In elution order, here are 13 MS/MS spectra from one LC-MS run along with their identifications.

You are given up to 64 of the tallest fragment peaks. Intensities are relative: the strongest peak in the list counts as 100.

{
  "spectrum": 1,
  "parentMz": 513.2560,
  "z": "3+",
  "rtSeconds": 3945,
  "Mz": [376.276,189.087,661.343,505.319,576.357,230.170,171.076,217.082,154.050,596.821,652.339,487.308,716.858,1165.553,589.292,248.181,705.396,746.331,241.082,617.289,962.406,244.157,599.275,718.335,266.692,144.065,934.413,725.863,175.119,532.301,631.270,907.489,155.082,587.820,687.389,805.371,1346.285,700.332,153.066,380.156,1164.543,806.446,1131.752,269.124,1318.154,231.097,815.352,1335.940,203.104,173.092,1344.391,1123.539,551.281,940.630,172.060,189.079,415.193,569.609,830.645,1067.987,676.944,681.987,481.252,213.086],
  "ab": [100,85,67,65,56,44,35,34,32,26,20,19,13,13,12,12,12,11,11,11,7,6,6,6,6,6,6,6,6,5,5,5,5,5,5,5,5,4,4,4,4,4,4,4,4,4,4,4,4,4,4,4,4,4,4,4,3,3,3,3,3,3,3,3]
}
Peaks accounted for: y1 (376.276), y2 (505.319), y3 (576.357), y4 (705.396), y5 (806.446), y6 (907.489), y7^2+ (532.301), y8^2+ (596.821), y9^2+ (661.343), y10^2+ (725.863), b2 (217.082), b5 (631.270), b8 (962.406), y2-H2O (487.308), y2-H2O^2+ (244.157), y4-H2O (687.389), y8-H2O^2+ (587.820), y9-H2O^2+ (652.339), y10-H2O^2+ (716.858), b7-H2O (815.352), a2 (189.087), a8 (934.413), int(TT) (203.104), int(TE-H2O) (213.086), int(TE) (231.097), int(EER) (415.193), cleaved tag (230.170)
Proposed peptides:
- SEEERTTEAEK(tmt) (prob. 0.99)
PTMs: a TMT 6/10/11-plex tag on K11 | Elemental formula: C59[13C]4H105N16[15N]O27 | Bonds covered: 10 of 10

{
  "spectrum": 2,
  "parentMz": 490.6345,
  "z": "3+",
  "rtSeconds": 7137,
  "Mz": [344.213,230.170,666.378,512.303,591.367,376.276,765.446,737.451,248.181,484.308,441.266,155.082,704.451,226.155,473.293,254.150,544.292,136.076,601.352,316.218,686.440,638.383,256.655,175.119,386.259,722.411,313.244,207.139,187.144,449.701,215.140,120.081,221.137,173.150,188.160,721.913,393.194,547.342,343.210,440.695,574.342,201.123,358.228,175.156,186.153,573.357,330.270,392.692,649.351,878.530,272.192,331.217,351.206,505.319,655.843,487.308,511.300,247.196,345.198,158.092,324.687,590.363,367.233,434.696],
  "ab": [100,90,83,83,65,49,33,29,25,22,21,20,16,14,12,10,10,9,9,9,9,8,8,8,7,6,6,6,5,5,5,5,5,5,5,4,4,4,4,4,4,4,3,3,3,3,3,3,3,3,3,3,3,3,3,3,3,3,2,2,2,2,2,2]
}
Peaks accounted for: y1 (376.276), y3 (591.367), y4 (704.451), b1 (344.213), b2 (441.266), b3 (512.303), b5 (666.378), b6 (765.446), b7 (878.530), y2-NH3 (473.293), y3-H2O (573.357), y3-NH3 (574.342), y4-H2O (686.440), b5-NH3 (649.351), a1 (316.218), a3 (484.308), a5 (638.383), a6 (737.451), int(PG) (155.082), int(LT-CO) (187.144), int(LT) (215.140), int(PGV) (254.150), int(PGVL) (367.233), cleaved tag (230.170)
Proposed peptides:
- (tmt)-NPAPGVLTNK(tmt) with an M+1 precursor (prob. 0.99)
PTMs: a TMT 6/10/11-plex tag on the N-terminus and a TMT 6/10/11-plex tag on K10 | Elemental formula: C60[13C]8H115N15[15N]2O18 | Bonds covered: 7 of 9

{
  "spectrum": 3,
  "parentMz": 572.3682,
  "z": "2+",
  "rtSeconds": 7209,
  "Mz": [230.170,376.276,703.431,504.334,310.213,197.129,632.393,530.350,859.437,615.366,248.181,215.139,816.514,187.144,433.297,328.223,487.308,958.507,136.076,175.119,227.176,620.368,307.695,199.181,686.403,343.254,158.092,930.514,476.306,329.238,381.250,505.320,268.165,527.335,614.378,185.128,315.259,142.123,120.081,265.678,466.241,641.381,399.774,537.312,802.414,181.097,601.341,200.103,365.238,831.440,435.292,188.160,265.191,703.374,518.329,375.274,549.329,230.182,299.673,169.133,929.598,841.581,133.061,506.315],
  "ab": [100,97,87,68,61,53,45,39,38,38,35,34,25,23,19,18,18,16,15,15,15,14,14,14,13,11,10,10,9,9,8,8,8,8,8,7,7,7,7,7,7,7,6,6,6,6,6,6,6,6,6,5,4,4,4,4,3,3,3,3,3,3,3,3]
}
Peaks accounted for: y1 (376.276), y2 (504.334), y3 (632.393), y4 (703.431), y5 (816.514), y6 (929.598), b2 (215.139), b3 (328.223), y2-NH3 (487.308), y3-H2O (614.378), y3-NH3 (615.366), y4-NH3 (686.403), b2-H2O (197.129), b3-H2O (310.213), a2 (187.144), int(LA) (185.128), int(LL-CO) (199.181), int(AQ) (200.103), int(LL) (227.176), cleaved tag (230.170)
Proposed peptides:
- LTLLAQQK(tmt) (prob. 0.99)
PTMs: a TMT 6/10/11-plex tag on K8 | Elemental formula: C49[13C]4H95N12[15N]O14 | Bonds covered: 6 of 7

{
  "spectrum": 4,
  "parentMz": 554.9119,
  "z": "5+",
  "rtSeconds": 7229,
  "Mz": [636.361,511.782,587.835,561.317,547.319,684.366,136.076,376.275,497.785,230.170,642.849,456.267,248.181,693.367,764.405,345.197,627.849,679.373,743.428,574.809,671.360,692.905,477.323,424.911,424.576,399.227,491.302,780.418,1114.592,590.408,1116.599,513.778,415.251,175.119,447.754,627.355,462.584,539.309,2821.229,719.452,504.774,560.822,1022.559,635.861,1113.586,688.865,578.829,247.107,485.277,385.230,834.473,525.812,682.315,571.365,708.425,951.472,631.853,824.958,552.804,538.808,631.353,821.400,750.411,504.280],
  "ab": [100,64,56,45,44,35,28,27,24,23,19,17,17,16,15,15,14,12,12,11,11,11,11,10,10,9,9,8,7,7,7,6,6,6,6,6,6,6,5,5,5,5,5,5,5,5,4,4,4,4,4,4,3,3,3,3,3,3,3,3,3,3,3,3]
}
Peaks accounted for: y1 (376.275), y2 (477.323), y3 (590.408), y4 (719.452), y5 (834.473), y7^2+ (539.309), y8^2+ (587.835), y9^2+ (636.361), y9^3+ (424.576), y10^2+ (692.905), y11^2+ (743.428), y12^2+ (824.958), b2 (415.251), b5^2+ (399.227), b6^2+ (447.754), b7 (1022.559), b7^2+ (511.782), b8^2+ (561.317), b9^2+ (642.849), b10^2+ (693.367), b16^3+ (684.366), y8-H2O^2+ (578.829), y9-H2O^2+ (627.355), y9-NH3^2+ (627.849), b5-NH3 (780.418), b8-NH3^2+ (552.804), int(PPSRDE) (682.315), immonium Y (136.076), cleaved tag (230.170), y9^3+ isotope (424.911)
Proposed peptides:
- (tmt)-GQPREPQVYTLPPSRDELTK(tmt) with an M+1 precursor (prob. 0.99)
PTMs: a TMT 6/10/11-plex tag on the N-terminus and a TMT 6/10/11-plex tag on K20 | Elemental formula: C117[13C]8H203N31[15N]2O37 | Bonds covered: 15 of 19

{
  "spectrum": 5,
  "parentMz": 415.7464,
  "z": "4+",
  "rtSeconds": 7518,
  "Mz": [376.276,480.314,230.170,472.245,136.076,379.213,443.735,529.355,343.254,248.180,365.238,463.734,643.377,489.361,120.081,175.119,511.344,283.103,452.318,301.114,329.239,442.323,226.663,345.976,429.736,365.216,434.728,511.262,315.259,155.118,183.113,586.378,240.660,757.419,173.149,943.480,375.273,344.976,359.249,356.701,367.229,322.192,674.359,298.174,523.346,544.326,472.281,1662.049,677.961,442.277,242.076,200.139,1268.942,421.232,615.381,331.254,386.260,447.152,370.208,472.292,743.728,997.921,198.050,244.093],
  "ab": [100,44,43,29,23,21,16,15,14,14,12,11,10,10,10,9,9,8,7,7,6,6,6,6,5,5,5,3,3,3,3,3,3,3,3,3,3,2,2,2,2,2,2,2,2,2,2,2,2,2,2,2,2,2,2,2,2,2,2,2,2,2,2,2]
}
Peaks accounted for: y1 (376.276), y2 (489.361), b1 (343.254), b2 (480.314), b2^2+ (240.660), b3 (643.377), b3^2+ (322.192), b4 (757.419), b4^2+ (379.213), b5^2+ (443.735), b6 (943.480), b6^2+ (472.245), y1-NH3 (359.249), y3-NH3 (586.378), b4-H2O^2+ (370.208), b5-H2O^2+ (434.728), b6-NH3^2+ (463.734), a1 (315.259), a2 (452.318), a3 (615.381), int(NE) (244.093), int(NEG-H2O) (283.103), int(NEG) (301.114), immonium Y (136.076), cleaved tag (230.170)
Proposed peptides:
- (tmt)-LHYNEGLNIK(tmt) with an M+1 precursor (prob. 0.99)
PTMs: a TMT 6/10/11-plex tag on the N-terminus and a TMT 6/10/11-plex tag on K10 | Elemental formula: C70[13C]8H125N17[15N]2O20 | Bonds covered: 8 of 9

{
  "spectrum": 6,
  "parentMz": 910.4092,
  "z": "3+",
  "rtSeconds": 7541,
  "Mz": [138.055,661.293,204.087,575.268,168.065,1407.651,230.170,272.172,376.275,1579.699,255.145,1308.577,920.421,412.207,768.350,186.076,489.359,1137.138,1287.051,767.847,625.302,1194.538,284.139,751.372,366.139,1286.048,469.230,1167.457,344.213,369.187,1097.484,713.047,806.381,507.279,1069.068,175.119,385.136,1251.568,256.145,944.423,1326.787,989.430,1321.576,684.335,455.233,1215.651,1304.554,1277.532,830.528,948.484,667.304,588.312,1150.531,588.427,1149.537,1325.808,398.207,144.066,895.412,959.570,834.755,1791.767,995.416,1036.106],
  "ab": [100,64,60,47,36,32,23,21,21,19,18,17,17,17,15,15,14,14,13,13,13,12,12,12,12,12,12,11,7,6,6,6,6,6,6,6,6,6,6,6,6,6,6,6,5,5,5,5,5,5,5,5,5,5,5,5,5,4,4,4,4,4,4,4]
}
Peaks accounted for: y1 (175.119), y2 (272.172), y5 (588.312), y6 (751.372), y8 (1097.484), y9 (1194.538), y10 (1251.568), y11 (1308.577), y12 (1407.651), y14 (1579.699), y16 (1791.767), b1 (344.213), b2 (507.279), b3 (667.304), b4^2+ (412.207), b5^2+ (469.230), b7 (1149.537), b7^2+ (575.268), b9 (1321.576), b9^2+ (661.293), b12^2+ (767.847), b15^2+ (989.430), y2-NH3 (255.145), y3-NH3 (369.187), b4-NH3 (806.381), b5-NH3 (920.421), b9-NH3 (1304.554), int(PW-CO) (256.145), int(PW) (284.139), int(PDGD) (385.136), cleaved tag (230.170), b12^2+ isotope (768.350), b7 isotope (1150.531)
Proposed peptides:
- (tmt)-NYC(cam)RNPDGDVGGPWC(cam)YTTNPR with an M+1 precursor (prob. 0.99)
PTMs: a TMT 6/10/11-plex tag on the N-terminus, carbamidomethylation on C3 and carbamidomethylation on C15 | Elemental formula: C113[13C]4H171N34[15N]O37S2 | Bonds covered: 15 of 20

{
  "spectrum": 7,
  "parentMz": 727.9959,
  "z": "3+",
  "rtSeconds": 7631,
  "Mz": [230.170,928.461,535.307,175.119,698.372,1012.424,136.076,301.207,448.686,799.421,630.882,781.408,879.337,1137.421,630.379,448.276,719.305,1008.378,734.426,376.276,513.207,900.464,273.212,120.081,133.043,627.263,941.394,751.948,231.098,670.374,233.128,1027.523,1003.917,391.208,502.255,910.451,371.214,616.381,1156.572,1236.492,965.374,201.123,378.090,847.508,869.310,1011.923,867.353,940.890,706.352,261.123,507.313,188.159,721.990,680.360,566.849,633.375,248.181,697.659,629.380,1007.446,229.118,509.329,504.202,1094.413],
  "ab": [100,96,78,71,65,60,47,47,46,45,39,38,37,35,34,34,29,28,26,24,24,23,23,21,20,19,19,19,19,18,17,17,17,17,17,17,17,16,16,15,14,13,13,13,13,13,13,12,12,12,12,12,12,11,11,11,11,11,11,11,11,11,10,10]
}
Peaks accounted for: y1 (175.119), y7^2+ (448.686), y8^2+ (513.207), y10^2+ (627.263), y14^2+ (867.353), y15^2+ (940.890), b1 (301.207), b2 (448.276), b3 (535.307), b4 (698.372), b5 (799.421), b6 (928.461), b7 (1027.523), b8 (1156.572), y3-NH3 (371.214), y4-NH3 (502.255), y6-NH3 (719.305), y7-NH3 (879.337), y8-NH3 (1008.378), y8-H2O^2+ (504.202), y9-NH3 (1137.421), y10-NH3 (1236.492), b4-H2O (680.360), b5-H2O (781.408), b6-H2O (910.451), a1 (273.212), a3 (507.313), a4 (670.374), a6 (900.464), precursor-NH3^3+ (721.990), int(EV-CO) (201.123), int(EV) (229.118), int(TE) (231.098), int(C(cam)GC(cam)) (378.090), immonium F (120.081), immonium C(cam) (133.043), immonium Y (136.076), cleaved tag (230.170), y15^2+ isotope (941.394)
Proposed peptides:
- (tmt)-AFSYTEVEEC(cam)GC(cam)MGRR with an M+1 precursor (prob. 0.99)
PTMs: a TMT 6/10/11-plex tag on the N-terminus, carbamidomethylation on C10 and carbamidomethylation on C12 | Elemental formula: C87[13C]4H142N25[15N]O30S3 | Bonds covered: 10 of 15

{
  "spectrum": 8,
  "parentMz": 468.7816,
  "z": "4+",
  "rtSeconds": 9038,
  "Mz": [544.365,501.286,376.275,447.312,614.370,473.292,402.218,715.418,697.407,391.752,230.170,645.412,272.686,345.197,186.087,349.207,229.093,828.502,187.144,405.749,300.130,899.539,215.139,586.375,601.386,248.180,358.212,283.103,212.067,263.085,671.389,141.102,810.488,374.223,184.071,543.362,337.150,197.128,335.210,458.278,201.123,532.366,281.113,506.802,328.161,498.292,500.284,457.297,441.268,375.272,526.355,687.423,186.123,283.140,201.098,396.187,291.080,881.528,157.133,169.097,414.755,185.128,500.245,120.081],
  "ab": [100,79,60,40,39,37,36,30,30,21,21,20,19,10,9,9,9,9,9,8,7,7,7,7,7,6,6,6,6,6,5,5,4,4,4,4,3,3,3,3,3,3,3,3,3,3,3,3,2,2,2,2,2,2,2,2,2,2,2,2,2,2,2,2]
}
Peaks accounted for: y1 (376.275), y2 (447.312), y3 (544.365), y3^2+ (272.686), y4 (645.412), b1 (345.197), b2 (402.218), b3 (501.286), b4 (614.370), b5 (715.418), b6 (828.502), b7 (899.539), y3-H2O (526.355), b5-H2O (697.407), b6-H2O (810.488), b7-H2O (881.528), a2 (374.223), a3 (473.292), a4 (586.375), a5 (687.423), int(PA-CO) (141.102), int(LA-CO) (157.133), int(PA) (169.097), int(LA) (185.128), int(AN) (186.087), int(LT-CO) (187.144), int(LT-H2O) (197.128), int(NN-CO) (201.098), int(VT) (201.123), int(LT) (215.139), int(NN) (229.093), int(ANN) (300.130), int(NNV) (328.161), cleaved tag (230.170)
Proposed peptides:
- (tmt)-DGVLTLANNVTPAK(tmt) with an M+1 precursor (prob. 0.99)
PTMs: a TMT 6/10/11-plex tag on the N-terminus and a TMT 6/10/11-plex tag on K14 | Elemental formula: C77[13C]8H145N19[15N]2O25 | Bonds covered: 11 of 13

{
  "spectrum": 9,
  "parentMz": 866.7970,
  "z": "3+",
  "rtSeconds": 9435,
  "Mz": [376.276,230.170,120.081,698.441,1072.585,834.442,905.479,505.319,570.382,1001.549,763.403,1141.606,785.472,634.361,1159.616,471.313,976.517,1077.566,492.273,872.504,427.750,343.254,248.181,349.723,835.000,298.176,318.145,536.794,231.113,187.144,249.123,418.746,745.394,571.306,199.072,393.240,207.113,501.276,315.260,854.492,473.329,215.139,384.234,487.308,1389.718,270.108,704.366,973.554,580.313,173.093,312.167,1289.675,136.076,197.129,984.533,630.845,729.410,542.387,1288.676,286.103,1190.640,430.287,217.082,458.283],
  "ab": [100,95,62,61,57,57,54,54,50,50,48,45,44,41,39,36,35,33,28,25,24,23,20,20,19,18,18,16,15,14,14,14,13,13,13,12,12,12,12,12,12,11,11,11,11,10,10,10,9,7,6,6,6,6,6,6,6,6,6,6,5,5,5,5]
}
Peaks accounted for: y1 (376.276), y2 (505.319), y3 (634.361), y4 (763.403), y5 (834.442), y6 (905.479), y7 (976.517), y8 (1077.566), y9 (1190.640), b1 (343.254), b2 (471.313), b3 (570.382), b4 (698.441), b5 (785.472), b6 (872.504), b7 (1001.549), b8 (1072.585), b9 (1159.616), y2-H2O (487.308), y4-H2O (745.394), b6-H2O (854.492), b9-H2O (1141.606), b10-H2O (1288.676), b11-H2O (1389.718), a1 (315.260), a3 (542.387), a7 (973.554), int(TA) (173.093), int(TL-CO) (187.144), int(TL-H2O) (197.129), int(SE-H2O) (199.072), int(TL) (215.139), int(SE) (217.082), int(FT-H2O) (231.113), int(FT) (249.123), immonium F (120.081), cleaved tag (230.170), b10-H2O isotope (1289.675)
Proposed peptides:
- (tmt)-IQVQSSEASFTLTAAAEEEK(tmt) with an M+1 precursor (prob. 0.99)
PTMs: a TMT 6/10/11-plex tag on the N-terminus and a TMT 6/10/11-plex tag on K20 | Elemental formula: C107[13C]8H187N25[15N]2O40 | Bonds covered: 18 of 19

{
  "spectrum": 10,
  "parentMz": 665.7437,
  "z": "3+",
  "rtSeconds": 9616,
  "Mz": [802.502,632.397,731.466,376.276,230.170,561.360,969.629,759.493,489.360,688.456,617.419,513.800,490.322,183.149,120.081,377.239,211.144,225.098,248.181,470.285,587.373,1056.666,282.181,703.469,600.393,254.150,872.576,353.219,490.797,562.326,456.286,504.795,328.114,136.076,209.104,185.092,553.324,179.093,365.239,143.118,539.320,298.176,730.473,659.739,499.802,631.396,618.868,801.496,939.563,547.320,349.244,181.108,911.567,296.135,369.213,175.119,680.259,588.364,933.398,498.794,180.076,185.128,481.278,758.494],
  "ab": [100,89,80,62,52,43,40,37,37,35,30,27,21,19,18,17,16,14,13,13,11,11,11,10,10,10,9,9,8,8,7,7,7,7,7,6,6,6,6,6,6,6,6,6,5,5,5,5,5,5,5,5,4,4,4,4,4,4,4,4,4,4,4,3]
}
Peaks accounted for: y1 (376.276), y2 (489.360), y3 (617.419), y4 (688.456), y5 (759.493), y6 (872.576), y7 (969.629), y8 (1056.666), b1 (377.239), b2 (490.322), b3 (561.360), b4 (632.397), b5 (731.466), b6 (802.502), b7 (939.563), b7^2+ (470.285), b8^2+ (513.800), b9^2+ (562.326), b10^2+ (618.868), y3-NH3 (600.393), y9-H2O^2+ (588.364), b8-H2O^2+ (504.795), b9-H2O^2+ (553.324), a1 (349.244), a5 (703.469), a7 (911.567), precursor-H2O^3+ (659.739), int(AH-CO) (181.108), int(PL-CO) (183.149), int(SP) (185.092), int(LA) (185.128), int(AH) (209.104), int(PL) (211.144), int(HS) (225.098), int(PLA) (282.181), int(AHS) (296.135), int(SPL) (298.176), int(PLAA) (353.219), int(SPLA) (369.213), int(PLAAQ) (481.278), immonium F (120.081), cleaved tag (230.170)
Proposed peptides:
- (tmt)-FLAAVAHSPLAAQLK(tmt) (prob. 0.99)
PTMs: a TMT 6/10/11-plex tag on the N-terminus and a TMT 6/10/11-plex tag on K15 | Elemental formula: C88[13C]8H157N21[15N]2O22 | Bonds covered: 14 of 14

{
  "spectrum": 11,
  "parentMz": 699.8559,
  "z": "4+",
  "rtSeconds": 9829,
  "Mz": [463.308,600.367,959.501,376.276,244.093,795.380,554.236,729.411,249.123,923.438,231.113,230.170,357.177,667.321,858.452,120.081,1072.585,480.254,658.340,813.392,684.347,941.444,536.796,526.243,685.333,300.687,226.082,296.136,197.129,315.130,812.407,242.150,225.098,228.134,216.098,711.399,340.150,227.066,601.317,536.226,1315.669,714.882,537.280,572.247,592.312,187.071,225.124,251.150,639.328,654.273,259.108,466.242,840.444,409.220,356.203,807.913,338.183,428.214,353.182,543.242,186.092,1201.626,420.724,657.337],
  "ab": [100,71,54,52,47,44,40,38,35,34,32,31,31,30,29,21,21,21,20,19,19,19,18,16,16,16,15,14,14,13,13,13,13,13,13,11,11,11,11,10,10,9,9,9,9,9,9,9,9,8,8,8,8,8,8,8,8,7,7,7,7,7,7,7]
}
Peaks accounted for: y1 (376.276), y2 (463.308), y3 (600.367), y3^2+ (300.687), y4 (729.411), y5 (858.452), y6 (959.501), y6^2+ (480.254), y7 (1072.585), y7^2+ (536.796), y8 (1201.626), y8^2+ (601.317), y9 (1315.669), y9^2+ (658.340), y10^2+ (714.882), y12^2+ (807.913), b5 (572.247), b6 (685.333), b7 (813.392), b8 (941.444), y4-H2O (711.399), y4-H2O^2+ (356.203), y5-H2O (840.444), y5-H2O^2+ (420.724), y8-H2O^2+ (592.312), b2-H2O (259.108), b5-H2O (554.236), b6-H2O (667.321), b7-H2O (795.380), b8-H2O (923.438), a2 (249.123), a6 (657.337), int(DA) (187.071), int(QD-CO) (216.098), int(SH) (225.098), int(LN) (228.134), int(LQ) (242.150), int(QD) (244.093), int(HL) (251.150), int(ASH) (296.136), int(QDA) (315.130), int(SHL) (338.183), int(LQD) (357.177), int(ASHL) (409.220), int(LQDA) (428.214), int(SHLQ) (466.242), immonium F (120.081), cleaved tag (230.170)
Proposed peptides:
- EFASHLQQLQDALNELTEEHSK(tmt) (prob. 0.99)
PTMs: a TMT 6/10/11-plex tag on K22 | Elemental formula: C118[13C]4H191N32[15N]O42 | Bonds covered: 15 of 21

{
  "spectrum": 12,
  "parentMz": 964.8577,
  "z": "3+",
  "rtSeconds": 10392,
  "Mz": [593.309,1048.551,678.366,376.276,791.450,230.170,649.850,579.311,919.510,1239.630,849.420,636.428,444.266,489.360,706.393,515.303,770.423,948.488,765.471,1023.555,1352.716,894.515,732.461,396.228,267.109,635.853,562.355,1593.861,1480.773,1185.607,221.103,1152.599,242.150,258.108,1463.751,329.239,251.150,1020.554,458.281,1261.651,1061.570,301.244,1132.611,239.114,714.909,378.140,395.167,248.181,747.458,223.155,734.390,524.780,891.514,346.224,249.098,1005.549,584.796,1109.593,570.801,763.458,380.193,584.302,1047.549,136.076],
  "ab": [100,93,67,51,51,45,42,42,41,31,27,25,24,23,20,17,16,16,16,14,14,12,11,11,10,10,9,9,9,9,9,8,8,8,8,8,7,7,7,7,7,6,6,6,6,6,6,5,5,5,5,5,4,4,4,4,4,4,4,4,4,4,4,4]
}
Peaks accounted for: y1 (376.276), y2 (489.360), y3 (636.428), y4 (765.471), y5 (894.515), y6 (1023.555), y7 (1152.599), y8 (1239.630), y9 (1352.716), y10 (1480.773), y11 (1593.861), b1 (329.239), b2 (444.266), b3 (515.303), b4 (678.366), b5 (791.450), b6 (919.510), b7 (1048.551), b8 (1185.607), b8^2+ (593.309), b9^2+ (649.850), b10^2+ (706.393), b11^2+ (770.423), y4-H2O (747.458), y6-H2O (1005.549), y10-NH3 (1463.751), b8-H2O^2+ (584.302), b8-NH3^2+ (584.796), a1 (301.244), a5 (763.458), a6 (891.514), a7 (1020.554), int(HL-CO) (223.155), int(EH-CO) (239.114), int(IQ) (242.150), int(EH-H2O) (249.098), int(HL) (251.150), int(QE) (258.108), int(EH) (267.109), int(EHL) (380.193), int(QEH) (395.167), immonium Y (136.076), cleaved tag (230.170)
Proposed peptides:
- (tmt)-VDAYIQEHLLQISEEEEFLK(tmt) with an M+1 precursor (prob. 0.99)
PTMs: a TMT 6/10/11-plex tag on the N-terminus and a TMT 6/10/11-plex tag on K20 | Elemental formula: C126[13C]8H209N27[15N]2O41 | Bonds covered: 19 of 19

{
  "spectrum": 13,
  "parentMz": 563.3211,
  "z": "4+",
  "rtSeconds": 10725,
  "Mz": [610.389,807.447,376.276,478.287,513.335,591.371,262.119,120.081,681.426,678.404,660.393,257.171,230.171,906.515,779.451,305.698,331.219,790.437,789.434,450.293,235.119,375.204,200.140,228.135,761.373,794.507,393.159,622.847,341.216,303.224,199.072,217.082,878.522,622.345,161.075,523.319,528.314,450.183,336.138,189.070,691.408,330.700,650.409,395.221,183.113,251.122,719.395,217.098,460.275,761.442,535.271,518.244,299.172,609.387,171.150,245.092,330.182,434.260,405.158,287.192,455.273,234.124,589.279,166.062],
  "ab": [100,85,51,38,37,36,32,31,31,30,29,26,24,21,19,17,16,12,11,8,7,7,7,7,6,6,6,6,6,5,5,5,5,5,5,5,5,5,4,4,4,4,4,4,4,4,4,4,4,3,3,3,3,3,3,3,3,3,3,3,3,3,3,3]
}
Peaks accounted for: y1 (376.276), y2 (513.335), y2^2+ (257.171), y3 (610.389), y3^2+ (305.698), y4 (681.426), y4^2+ (341.216), y5 (794.507), y7^2+ (528.314), y9^2+ (622.345), b1 (331.219), b2 (478.287), b3 (591.371), b4 (678.404), b5 (807.447), b6 (906.515), b2-H2O (460.275), b4-H2O (660.393), b5-H2O (789.434), a1 (303.224), a2 (450.293), a4 (650.409), a5 (779.451), a6 (878.522), int(GM-CO) (161.075), int(GM) (189.070), int(SE-H2O) (199.072), int(NI-CO) (200.140), int(SE) (217.082), int(NI) (228.135), int(FN-CO) (234.124), int(PH) (235.119), int(FN) (262.119), int(NIA) (299.172), int(GMF) (336.138), int(FNI) (375.204), int(MFN) (393.159), int(GMFN) (450.183), immonium F (120.081), cleaved tag (230.171), y9^2+ isotope (622.847), b5-H2O isotope (790.437)
Proposed peptides:
- (tmt)-TFLSEVVGMFNIAPHK(tmt) with an M+2 precursor (prob. 0.99)
PTMs: a TMT 6/10/11-plex tag on the N-terminus and a TMT 6/10/11-plex tag on K16 | Elemental formula: C99[13C]8H168N22[15N]2O26S | Bonds covered: 13 of 15

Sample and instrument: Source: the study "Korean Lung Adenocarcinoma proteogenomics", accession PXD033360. Species of origin: Homo sapiens. Recorded for this sample: material: lung tissue; clinical group: never-smoker lung adenocarcinoma without EGFR or ALK alteration; extract: tryptic peptides, high-pH reversed-phase fraction, global proteome; fraction: 9. Digestion: trypsin. Acquisition details: instrument Q Exactive, fragmentation HCD.